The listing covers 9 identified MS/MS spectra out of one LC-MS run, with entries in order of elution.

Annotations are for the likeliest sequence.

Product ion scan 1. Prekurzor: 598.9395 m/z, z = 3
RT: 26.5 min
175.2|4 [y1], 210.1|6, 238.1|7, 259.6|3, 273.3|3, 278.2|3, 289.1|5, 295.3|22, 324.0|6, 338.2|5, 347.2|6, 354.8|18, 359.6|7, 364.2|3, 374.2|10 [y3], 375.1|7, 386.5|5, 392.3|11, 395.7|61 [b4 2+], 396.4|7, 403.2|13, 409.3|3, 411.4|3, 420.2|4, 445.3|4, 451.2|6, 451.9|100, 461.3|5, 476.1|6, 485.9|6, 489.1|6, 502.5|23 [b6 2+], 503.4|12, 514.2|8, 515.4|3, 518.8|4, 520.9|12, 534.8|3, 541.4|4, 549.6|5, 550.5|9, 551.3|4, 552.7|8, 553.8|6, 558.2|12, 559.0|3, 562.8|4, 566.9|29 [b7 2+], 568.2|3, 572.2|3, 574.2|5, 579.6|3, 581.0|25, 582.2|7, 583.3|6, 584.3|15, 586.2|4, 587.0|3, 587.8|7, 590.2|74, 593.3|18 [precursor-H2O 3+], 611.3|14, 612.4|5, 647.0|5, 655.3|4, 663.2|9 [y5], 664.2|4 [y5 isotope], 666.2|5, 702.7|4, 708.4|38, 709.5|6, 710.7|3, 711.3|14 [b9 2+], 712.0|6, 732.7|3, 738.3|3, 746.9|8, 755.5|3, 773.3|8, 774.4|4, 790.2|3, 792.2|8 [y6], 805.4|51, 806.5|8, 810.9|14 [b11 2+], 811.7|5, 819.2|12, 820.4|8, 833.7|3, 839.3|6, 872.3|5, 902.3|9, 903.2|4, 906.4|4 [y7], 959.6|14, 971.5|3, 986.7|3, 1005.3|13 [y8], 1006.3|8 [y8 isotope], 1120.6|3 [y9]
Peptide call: (tmt)-RC(cam)EDVNEC(cam)EAQR
Chance of being right: 99%

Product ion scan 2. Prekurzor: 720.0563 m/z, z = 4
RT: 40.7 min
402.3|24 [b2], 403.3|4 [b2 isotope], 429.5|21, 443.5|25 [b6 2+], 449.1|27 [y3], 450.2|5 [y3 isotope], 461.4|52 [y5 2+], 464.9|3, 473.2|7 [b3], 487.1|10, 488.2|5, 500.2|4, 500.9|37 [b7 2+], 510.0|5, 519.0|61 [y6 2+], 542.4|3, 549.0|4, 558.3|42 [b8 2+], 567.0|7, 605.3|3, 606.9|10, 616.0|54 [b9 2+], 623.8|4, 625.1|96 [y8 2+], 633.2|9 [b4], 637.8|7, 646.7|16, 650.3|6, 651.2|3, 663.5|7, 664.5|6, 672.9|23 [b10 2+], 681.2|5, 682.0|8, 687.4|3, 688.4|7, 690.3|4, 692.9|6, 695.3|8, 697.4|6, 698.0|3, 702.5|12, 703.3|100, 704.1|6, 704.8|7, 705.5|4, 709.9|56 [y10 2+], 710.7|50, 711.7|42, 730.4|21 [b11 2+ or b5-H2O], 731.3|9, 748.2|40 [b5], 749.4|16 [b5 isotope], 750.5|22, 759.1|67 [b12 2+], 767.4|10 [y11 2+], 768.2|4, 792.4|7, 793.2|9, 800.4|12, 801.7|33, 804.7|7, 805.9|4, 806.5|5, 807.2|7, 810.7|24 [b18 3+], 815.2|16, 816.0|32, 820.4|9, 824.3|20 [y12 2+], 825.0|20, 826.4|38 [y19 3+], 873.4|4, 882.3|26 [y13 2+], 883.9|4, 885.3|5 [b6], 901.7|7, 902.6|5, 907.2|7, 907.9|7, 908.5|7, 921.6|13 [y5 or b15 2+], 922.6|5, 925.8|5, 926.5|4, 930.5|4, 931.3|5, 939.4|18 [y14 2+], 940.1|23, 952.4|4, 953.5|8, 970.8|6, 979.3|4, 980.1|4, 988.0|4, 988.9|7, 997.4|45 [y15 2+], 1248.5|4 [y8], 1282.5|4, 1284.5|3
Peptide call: (tmt)-GDAC(cam)DHDDDNDGIPDDK(tmt)DNC(cam)R
Chance of being right: 99%

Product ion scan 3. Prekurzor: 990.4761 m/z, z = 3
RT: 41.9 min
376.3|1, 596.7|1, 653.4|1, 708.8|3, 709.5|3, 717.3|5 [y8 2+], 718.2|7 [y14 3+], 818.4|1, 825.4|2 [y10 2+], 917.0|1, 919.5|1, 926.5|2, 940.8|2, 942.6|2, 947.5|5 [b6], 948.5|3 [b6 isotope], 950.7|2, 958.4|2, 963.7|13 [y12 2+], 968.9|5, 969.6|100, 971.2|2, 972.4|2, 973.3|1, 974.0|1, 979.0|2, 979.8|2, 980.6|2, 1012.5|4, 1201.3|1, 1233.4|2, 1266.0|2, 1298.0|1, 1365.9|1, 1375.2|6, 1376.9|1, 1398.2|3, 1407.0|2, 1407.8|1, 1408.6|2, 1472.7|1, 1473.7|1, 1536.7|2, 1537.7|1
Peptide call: (tmt)-SEENEEPM(ox)ETDQNAK(tmt)EEEK(tmt)
Chance of being right: 90%

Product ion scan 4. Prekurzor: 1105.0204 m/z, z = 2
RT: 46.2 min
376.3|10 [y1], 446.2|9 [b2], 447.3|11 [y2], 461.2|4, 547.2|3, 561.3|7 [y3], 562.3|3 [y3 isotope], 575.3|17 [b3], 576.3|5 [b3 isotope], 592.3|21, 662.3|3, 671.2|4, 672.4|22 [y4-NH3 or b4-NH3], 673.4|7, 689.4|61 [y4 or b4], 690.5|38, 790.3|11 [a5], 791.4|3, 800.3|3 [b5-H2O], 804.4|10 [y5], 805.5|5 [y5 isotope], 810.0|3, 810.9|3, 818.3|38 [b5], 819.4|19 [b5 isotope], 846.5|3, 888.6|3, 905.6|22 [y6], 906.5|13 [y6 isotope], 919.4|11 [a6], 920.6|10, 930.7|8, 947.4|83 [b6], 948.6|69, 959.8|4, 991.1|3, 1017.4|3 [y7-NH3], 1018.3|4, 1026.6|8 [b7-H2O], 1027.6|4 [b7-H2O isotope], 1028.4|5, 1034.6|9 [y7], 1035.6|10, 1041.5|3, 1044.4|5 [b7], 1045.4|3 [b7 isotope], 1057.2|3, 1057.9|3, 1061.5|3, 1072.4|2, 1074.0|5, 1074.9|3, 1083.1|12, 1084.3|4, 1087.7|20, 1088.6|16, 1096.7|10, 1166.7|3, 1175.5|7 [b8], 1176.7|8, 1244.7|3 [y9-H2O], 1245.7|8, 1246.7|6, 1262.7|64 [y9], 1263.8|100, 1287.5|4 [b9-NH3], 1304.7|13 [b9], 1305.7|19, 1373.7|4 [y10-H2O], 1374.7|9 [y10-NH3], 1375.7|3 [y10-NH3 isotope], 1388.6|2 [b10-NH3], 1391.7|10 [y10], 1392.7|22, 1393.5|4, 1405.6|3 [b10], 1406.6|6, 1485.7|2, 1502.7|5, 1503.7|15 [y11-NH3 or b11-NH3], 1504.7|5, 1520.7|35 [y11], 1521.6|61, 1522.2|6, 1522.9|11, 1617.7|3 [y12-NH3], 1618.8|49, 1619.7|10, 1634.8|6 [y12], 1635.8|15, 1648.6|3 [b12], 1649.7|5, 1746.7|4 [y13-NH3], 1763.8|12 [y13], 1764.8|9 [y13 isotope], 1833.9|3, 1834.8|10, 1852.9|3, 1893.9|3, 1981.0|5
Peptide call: (tmt)-SEENEEPMETDQNAK(tmt)
Chance of being right: 99%

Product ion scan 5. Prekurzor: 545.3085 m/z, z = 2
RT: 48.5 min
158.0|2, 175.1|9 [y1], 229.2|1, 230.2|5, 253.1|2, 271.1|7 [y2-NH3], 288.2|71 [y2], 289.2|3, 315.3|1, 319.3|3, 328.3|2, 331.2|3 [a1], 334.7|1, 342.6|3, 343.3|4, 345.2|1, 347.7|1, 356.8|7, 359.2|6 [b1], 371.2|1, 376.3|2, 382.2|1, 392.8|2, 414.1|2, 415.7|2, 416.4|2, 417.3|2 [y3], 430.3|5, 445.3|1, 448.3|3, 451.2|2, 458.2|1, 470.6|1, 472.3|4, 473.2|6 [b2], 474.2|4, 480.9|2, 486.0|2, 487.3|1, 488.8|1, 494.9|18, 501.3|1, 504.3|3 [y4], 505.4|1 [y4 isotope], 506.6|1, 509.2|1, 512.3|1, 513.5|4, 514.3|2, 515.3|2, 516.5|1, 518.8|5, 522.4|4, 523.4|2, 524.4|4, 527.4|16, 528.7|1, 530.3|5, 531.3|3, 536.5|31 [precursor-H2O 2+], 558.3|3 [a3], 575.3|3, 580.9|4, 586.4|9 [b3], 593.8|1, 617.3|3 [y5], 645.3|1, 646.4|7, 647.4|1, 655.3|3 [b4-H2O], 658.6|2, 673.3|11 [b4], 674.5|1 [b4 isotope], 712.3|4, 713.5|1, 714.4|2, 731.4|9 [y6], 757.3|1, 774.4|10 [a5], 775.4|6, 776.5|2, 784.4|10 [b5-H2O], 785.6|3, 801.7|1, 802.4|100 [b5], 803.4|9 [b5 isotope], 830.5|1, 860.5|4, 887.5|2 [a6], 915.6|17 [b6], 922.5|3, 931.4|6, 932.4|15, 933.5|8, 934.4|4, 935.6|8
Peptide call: (tmt)-ENLSELR
Chance of being right: 98%

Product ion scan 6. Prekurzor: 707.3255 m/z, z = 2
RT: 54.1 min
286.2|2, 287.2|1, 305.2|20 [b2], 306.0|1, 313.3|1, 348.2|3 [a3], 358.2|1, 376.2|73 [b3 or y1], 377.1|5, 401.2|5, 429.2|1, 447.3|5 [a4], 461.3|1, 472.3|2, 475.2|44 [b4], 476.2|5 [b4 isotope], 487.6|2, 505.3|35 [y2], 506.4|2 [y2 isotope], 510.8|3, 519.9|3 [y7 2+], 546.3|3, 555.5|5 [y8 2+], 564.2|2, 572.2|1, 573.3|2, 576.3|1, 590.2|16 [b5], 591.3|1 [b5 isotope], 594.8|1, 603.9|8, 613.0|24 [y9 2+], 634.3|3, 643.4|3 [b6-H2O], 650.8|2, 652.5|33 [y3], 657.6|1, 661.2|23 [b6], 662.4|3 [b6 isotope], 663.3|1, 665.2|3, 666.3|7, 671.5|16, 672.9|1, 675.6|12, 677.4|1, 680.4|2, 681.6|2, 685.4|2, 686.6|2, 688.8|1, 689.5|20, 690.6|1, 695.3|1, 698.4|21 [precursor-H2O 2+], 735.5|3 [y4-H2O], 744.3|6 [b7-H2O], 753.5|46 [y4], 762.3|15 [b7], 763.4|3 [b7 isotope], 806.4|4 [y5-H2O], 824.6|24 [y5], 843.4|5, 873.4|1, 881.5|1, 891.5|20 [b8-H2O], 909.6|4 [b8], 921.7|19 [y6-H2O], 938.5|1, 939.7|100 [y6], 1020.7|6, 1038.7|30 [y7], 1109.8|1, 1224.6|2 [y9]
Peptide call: (ac)-M(ox)DAVDATM(ox)EK(tmt)
Chance of being right: 99%

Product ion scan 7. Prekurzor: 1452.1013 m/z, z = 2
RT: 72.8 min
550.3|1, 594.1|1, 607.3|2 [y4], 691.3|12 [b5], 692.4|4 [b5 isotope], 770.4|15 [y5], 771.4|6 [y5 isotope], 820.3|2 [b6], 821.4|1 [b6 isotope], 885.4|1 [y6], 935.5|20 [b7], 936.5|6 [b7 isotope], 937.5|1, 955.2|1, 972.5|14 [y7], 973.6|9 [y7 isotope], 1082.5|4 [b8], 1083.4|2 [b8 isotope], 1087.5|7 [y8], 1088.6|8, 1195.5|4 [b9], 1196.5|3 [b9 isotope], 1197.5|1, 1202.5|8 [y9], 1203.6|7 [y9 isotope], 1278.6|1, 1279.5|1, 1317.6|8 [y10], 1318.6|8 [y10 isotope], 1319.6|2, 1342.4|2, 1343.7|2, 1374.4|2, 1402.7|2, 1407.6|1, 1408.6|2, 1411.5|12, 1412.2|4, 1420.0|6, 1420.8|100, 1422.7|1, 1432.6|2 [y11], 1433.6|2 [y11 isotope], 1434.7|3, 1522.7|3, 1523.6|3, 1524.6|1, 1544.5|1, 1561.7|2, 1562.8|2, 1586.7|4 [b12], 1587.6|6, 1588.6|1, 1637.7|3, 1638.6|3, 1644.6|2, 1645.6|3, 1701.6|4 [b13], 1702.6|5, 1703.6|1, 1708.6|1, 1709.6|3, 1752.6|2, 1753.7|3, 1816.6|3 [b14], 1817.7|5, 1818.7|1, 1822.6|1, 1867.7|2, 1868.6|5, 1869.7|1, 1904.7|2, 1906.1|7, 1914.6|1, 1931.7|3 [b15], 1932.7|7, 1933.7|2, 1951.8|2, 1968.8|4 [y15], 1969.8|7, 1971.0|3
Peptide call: (tmt)-DSGSDEDFLM(ox)EDDDDSDYGSSK(tmt)
Chance of being right: 99%

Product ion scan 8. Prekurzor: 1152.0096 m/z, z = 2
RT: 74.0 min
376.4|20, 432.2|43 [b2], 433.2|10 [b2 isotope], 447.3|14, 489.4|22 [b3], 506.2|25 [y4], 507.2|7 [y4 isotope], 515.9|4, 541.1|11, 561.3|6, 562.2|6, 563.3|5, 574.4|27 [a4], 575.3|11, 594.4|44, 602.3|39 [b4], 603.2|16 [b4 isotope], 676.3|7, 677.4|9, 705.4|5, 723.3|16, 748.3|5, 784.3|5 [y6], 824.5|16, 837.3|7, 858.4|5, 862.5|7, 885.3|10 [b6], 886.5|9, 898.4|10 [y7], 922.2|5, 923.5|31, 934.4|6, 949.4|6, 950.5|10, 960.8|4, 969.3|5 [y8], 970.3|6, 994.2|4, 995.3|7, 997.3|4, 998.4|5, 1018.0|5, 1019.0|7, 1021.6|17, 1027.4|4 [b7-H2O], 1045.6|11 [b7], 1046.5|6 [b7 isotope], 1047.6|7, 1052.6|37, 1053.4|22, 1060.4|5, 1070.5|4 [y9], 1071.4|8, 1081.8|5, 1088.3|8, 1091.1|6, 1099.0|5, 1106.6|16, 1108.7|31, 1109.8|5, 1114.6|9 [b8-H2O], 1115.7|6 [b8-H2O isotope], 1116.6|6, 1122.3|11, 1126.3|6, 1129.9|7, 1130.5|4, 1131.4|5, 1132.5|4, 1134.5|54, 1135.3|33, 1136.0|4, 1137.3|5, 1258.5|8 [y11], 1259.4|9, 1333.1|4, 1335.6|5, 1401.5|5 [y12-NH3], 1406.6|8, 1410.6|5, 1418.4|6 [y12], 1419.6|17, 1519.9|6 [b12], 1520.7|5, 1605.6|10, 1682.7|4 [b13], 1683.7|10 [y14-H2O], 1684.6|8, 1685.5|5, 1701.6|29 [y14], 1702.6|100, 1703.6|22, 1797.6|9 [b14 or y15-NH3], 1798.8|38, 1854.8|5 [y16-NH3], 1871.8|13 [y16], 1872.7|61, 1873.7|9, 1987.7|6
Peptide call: (tmt)-SDGLPWC(cam)STTANYDTDDR
Chance of being right: 99%

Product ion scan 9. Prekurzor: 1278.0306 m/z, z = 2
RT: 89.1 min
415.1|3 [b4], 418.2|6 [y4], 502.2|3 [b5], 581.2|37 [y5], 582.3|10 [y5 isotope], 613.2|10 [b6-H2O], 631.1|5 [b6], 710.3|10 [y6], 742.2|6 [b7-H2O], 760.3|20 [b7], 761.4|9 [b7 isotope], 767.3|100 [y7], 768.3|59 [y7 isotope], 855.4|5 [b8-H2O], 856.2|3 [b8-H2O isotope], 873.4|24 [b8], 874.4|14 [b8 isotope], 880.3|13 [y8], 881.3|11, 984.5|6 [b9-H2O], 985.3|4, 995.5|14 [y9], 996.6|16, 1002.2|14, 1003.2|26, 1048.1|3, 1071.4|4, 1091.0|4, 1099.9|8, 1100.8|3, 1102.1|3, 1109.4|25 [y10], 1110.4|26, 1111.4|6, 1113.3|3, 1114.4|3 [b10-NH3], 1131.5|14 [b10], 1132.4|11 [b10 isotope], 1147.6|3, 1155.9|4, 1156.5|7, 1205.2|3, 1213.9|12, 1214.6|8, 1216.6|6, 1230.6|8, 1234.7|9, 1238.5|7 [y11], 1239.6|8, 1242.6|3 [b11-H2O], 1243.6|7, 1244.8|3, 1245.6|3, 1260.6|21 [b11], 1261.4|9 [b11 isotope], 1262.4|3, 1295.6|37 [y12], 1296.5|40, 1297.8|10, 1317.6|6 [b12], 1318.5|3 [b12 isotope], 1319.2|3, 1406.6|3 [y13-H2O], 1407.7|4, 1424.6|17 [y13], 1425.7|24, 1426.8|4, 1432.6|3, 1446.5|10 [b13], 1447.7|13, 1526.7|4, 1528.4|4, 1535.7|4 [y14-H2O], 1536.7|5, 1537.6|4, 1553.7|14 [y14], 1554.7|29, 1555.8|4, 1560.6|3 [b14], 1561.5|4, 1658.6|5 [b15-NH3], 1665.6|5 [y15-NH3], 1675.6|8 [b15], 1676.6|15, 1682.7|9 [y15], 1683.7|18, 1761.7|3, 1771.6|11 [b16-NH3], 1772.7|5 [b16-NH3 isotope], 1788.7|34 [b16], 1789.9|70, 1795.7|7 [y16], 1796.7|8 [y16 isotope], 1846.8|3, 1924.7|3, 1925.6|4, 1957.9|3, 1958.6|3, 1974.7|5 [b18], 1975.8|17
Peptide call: (ac)-SDLGSEELEEEGENDIGEYEGGR
Chance of being right: 99%

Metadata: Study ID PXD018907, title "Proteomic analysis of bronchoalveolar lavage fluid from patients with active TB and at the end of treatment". The sample analysed here came from Homo sapiens. The sample: material: bronchoalveolar lavage fluid supernatant; mixed groups: active TB pretreatment and end of treatment in one TMT set; extract: albumin and IgG depleted, C18 StageTip fractionated peptides; fraction: fraction 1. The peptides come from proteins digested with trypsin. Fragmentation: CID; instrument: Orbitrap Fusion Lumos. Fragment tolerance: 0.5 m/z.